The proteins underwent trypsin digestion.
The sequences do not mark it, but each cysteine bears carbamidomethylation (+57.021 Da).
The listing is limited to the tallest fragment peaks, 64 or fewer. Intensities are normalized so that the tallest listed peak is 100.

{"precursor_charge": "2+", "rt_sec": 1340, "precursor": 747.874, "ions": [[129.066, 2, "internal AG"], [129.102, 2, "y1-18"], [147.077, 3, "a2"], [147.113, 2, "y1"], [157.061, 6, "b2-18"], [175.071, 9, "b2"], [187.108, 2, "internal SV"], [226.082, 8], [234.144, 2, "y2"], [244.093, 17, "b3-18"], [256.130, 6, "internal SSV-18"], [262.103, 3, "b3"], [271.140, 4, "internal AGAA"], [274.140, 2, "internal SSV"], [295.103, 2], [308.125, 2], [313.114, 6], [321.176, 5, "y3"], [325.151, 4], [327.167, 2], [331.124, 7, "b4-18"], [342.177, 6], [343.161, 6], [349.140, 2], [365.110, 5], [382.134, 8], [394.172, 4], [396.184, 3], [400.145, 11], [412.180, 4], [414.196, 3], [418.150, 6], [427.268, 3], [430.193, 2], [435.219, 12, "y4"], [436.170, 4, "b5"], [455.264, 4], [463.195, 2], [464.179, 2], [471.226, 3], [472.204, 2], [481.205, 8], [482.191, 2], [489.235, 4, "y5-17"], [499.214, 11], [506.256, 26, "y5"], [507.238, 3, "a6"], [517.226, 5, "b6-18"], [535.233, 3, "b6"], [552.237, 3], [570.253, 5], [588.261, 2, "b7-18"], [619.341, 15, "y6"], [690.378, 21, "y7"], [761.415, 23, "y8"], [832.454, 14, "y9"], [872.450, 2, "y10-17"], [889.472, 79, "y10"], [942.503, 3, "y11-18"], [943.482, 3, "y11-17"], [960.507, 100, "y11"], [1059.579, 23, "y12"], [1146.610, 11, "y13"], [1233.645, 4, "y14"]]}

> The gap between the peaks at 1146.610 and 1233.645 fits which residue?
Gap: 87.035 | Match: serine (S) | Residue mass: 87.032

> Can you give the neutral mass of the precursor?
1493.733 Da, calculated as (m/z − 1.00728) × 2.

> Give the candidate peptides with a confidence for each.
{"SSSSSVAGAAAIANSSK": 0.99}

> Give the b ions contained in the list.
b2, b3, b5 and b6.

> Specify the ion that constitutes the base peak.
At m/z 960.507 the ion is y11, which denotes the last 11 residues (AGAAAIANSSK), charge 1+.

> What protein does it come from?
Actin interacting protein 3 C-terminal domain-containing protein (SMACR_00018, A0A8S8ZIN5), residues 700 to 716.

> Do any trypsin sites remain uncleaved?
None present.